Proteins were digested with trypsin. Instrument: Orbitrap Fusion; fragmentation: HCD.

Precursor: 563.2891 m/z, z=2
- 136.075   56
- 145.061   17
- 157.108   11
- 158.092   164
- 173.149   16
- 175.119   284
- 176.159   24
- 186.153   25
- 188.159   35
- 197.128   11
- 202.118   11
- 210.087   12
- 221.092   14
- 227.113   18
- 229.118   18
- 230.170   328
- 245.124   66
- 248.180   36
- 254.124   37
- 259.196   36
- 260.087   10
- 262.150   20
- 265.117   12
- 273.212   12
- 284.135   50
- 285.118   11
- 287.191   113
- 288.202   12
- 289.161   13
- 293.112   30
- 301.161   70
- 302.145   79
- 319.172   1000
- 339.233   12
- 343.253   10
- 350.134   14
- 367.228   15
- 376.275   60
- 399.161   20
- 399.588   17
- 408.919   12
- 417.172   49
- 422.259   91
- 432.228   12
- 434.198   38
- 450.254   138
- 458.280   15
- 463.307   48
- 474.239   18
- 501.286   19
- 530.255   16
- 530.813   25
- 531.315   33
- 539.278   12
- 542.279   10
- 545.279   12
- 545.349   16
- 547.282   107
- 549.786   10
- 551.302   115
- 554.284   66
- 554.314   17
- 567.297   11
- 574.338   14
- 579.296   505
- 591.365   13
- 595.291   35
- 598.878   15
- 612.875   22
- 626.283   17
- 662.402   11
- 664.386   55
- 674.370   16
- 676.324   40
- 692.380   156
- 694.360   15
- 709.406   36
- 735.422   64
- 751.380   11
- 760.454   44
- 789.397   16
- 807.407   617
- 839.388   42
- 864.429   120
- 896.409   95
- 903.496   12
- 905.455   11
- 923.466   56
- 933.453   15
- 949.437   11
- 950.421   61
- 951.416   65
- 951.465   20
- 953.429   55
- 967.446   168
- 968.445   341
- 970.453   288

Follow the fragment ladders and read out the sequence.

The precursor sits at m/z 563.2891 with charge 2+, so the neutral mass is 1124.564 Da.

y ions, from the C-terminus, starting at water plus a proton (19.018):
y1 175.119: +156.101 = R
y2 262.150: +87.031 = S
y3 319.172: +57.022 = G
y4 434.198: +115.026 = D
y5 547.282: +113.084 = L/I
y6 676.324: +129.042 = E
y7 839.388: +163.064 = Y
From: last y ion; to: whole peptide (MH+); difference: 286.18 = G with the terminal +229.16

b ladder as read from the N-terminus, with a proton (1.007) as the base:
b1 287.191: +286.184 = G with the terminal +229.16
b2 450.254: +163.063 = Y
b3 579.296: +129.042 = E
b4 692.380: +113.084 = L/I
b5 807.407: +115.027 = D
b6 864.429: +57.022 = G
b7 951.465: +87.036 = S
The last b ion falls 156.10 short of MH+ minus water, which corresponds to R

Answer: the peptide is [+229.1629]-GYELDGSR, with calculated mass 1124.566 Da. The mass differences alone cannot distinguish L from I.

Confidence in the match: 99%
Fragment matches: 136.075 imm(Y) | 145.061 internal-GS | 157.108 y_1-H2O | 158.092 y_1-NH3 | 175.119 y_1 | 229.118 internal-LD | 230.170 intact tag | 245.124 y_2-NH3 | 259.196 a_1 | 260.087 internal-DGS | 262.150 y_2 | 265.117 internal-YE-CO | 287.191 b_1 | 293.112 internal-YE | 301.161 y_3-H2O | 302.145 y_3-NH3 | 319.172 y_3 | 417.172 y_4-NH3 | 422.259 a_2 | 434.198 y_4 | 450.254 b_2 | 530.255 y_5-NH3 | 547.282 y_5 | 551.302 a_3 | 554.284 prec-H2O^2+ | 579.296 b_3 | 664.386 a_4 | 674.370 b_4-H2O | 676.324 y_6 | 692.380 b_4 | 789.397 b_5-H2O | 807.407 b_5 | 839.388 y_7 | 864.429 b_6 | 923.466 a_7 | 933.453 b_7-H2O | 951.465 b_7